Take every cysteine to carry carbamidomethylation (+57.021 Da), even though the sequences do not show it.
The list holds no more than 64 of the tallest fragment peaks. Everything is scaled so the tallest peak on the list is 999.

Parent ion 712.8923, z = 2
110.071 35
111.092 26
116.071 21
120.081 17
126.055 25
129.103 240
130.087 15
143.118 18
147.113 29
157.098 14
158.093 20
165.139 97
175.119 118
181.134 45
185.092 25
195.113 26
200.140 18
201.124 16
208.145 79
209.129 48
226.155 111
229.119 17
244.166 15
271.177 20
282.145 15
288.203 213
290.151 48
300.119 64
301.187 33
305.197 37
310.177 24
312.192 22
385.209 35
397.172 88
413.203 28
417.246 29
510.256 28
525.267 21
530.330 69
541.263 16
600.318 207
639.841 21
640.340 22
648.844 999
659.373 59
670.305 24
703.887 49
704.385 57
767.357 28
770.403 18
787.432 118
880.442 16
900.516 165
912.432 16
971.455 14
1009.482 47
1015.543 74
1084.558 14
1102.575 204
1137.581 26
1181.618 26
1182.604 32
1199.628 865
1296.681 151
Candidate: KPPSDIQEIELR, 0.99
PTMs: none
Theoretical neutral mass: 1423.7671 Da
Precursor error: +2.1 ppm
Residues the ladder does not order: none
Annotated peaks:
int PS-CO	157.098
y1-NH3	158.093
y1	175.119
int PS	185.092
int PP	195.113
int DI-CO	201.124
b2-H2O	208.145
b2-NH3	209.129
b2	226.155
int DI	229.119
y2-NH3	271.177
int PPS	282.145
y2	288.203
int PSD	300.119
b3-H2O	305.197
int PPSD	397.172
int PSDI	413.203
y3	417.246
int PPSDI	510.256
b5	525.267
y4	530.330
int PSDIQ	541.263
y10^2	600.318
y11-H2O^2	639.841
y11-H2O^2 isotope	640.340
y11^2	648.844
y5	659.373
int PSDIQE	670.305
prec-H2O^2	703.887
prec-NH3^2	704.385
y6-NH3	770.403
y6	787.432
y7	900.516
y8	1015.543
y9-H2O	1084.558
y9	1102.575
b10	1137.581
y10-H2O	1181.618
y10-NH3	1182.604
y10	1199.628
y11	1296.681

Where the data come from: The sample derives from Homo sapiens. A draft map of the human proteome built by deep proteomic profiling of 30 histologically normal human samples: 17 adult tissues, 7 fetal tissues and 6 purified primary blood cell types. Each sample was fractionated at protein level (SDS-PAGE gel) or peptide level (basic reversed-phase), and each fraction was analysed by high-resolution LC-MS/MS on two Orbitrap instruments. Sample conditions: clinical group: histologically normal; time: fetal; material: placenta; extract: basic reversed-phase peptide fractionation; method: basic reversed-phase fractionation, LTQ Orbitrap Elite; fraction: 19. Fragmented by HCD.